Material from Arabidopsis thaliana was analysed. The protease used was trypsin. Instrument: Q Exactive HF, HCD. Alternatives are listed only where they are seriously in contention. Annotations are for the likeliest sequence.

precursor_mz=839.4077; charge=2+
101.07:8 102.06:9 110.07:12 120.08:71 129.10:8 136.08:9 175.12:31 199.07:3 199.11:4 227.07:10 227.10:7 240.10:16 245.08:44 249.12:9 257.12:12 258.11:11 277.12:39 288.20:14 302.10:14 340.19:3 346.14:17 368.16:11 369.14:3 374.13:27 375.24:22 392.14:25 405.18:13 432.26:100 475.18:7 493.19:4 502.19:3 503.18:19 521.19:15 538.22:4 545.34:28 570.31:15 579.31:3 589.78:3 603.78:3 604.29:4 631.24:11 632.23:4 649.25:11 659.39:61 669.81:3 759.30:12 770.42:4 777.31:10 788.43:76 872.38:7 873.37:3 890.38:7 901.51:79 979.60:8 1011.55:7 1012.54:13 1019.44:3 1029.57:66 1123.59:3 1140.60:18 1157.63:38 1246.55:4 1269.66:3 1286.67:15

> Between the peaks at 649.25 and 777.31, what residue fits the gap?
The residue mass of glutamine (Q) is 128.06, which matches the gap of 128.06.

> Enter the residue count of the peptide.
Peptide length = 14 residues.

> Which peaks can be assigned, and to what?
Q immonium = 101.07, a1 = 102.06, F immonium = 120.08, y1 = 175.12, b2-H2O = 227.07, int(EQ-H2O) = 240.10, b2 = 245.08, int(FE-CO) = 249.12, int(QQ) = 257.12, int(EQ) = 258.11, int(FE) = 277.12, y2 = 288.20, b3-H2O = 374.13, y3 = 375.24, b3 = 392.14, int(FEQ) = 405.18, y4 = 432.26, a4 = 493.19, b4-H2O = 503.18, b4 = 521.19, y5 = 545.34, y10-H2O²⁺ = 570.31, b5-H2O = 631.24, b5 = 649.25, y6 = 659.39, b6-H2O = 759.30, y7-H2O = 770.42, b6 = 777.31, y7 = 788.43, b7-H2O = 872.38, b7 = 890.38, y8 = 901.51, y9-H2O = 1011.55, y9-NH3 = 1012.54, b8 = 1019.44, y9 = 1029.57, y10-NH3 = 1140.60, y10 = 1157.63, b10 = 1246.55, y11 = 1286.67

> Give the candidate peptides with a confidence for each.
#1 EDFEQQLENIGSIR 99%